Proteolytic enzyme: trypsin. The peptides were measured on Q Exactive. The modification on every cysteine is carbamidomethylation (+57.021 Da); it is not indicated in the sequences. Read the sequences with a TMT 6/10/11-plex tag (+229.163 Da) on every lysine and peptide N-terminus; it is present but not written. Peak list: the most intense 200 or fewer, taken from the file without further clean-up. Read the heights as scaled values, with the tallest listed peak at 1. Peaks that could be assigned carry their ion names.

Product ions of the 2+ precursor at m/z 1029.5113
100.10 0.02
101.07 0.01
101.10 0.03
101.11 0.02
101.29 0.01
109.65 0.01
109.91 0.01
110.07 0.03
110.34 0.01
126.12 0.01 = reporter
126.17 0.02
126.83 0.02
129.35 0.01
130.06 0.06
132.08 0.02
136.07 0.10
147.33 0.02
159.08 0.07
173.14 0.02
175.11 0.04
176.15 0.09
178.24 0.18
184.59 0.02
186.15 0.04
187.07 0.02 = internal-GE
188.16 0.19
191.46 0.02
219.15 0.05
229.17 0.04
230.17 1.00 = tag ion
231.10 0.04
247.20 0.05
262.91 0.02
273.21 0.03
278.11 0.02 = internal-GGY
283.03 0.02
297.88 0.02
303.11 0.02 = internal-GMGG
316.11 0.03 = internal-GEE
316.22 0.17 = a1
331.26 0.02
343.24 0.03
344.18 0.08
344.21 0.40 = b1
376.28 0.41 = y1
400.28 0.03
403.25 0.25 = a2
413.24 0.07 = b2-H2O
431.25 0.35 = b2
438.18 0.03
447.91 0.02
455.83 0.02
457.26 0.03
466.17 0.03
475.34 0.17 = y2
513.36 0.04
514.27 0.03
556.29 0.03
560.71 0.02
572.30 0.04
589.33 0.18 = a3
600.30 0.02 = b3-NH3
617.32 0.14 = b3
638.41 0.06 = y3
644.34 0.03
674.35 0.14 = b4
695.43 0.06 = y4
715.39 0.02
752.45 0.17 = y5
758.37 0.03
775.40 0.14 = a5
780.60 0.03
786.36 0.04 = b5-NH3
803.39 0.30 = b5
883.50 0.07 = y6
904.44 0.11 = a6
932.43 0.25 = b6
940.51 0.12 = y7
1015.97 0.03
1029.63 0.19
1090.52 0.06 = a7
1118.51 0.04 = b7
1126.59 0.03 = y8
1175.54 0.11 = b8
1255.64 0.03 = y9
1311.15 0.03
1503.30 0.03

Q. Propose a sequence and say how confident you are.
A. {"NSWGEEWGMGGYVK": "almost certain, 99%"}

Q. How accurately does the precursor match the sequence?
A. Calc. m/z 1029.5114, error -0.1 ppm.

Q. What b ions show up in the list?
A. b1, b2, b3, b4, b5, b6, b7 and b8.

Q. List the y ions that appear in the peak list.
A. y1, y2, y3, y4, y5, y6, y7, y8 and y9.